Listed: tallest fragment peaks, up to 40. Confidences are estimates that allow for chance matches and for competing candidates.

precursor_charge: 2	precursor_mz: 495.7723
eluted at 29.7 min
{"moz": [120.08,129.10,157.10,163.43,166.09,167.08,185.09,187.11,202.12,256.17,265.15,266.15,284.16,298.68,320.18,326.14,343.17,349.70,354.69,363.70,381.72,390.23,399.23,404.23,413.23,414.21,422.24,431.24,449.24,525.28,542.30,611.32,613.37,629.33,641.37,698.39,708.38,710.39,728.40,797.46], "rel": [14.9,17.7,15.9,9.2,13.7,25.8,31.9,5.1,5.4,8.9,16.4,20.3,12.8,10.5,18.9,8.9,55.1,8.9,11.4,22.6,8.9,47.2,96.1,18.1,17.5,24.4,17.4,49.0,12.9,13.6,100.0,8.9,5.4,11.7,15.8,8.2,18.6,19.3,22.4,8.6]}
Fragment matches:
* 166.09 = y1 +F
* 265.15 = y2 +V
* 449.24 = y4 +PS
* 343.17 = b3 +RAD
* 414.21 = b4 +A
* 542.30 = b5 +K
* 320.18 = b6++ +P
* 363.70 = b7++ +S
* 413.23 = b8++ +V
* 326.14 = b3-NH3
* 525.28 = b5-NH3
* 708.38 = b7-H2O
* 354.69 = b7-H2O++
* 404.23 = b8-H2O++
* 157.10 = PS-CO internal
* 167.08 = PS-H2O internal
* 185.09 = PS internal
* 187.11 = SV internal
* 266.15 = PSV-H2O internal
* 284.16 = PSV internal
* 120.08 = immonium F
Best candidate: RADAKPSVF
Posterior probability: 99%
Modified residues: none
Monoisotopic mass: 989.5294 Da
Precursor error: +0.6 ppm
Share of listed intensity explained: 56%
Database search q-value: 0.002
Termini: one end was not made by the enzyme

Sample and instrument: Sample source (organism): Sus scrofa domesticus. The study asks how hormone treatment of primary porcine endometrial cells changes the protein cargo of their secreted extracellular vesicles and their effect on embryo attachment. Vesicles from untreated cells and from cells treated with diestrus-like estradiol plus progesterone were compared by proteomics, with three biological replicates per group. Experimental condition: strain: primary endometrial cells; material: extracellular vesicles from cell culture medium; medium: DMEM without fetal bovine serum. Cleaved with trypsin. These spectra were measured on Q Exactive.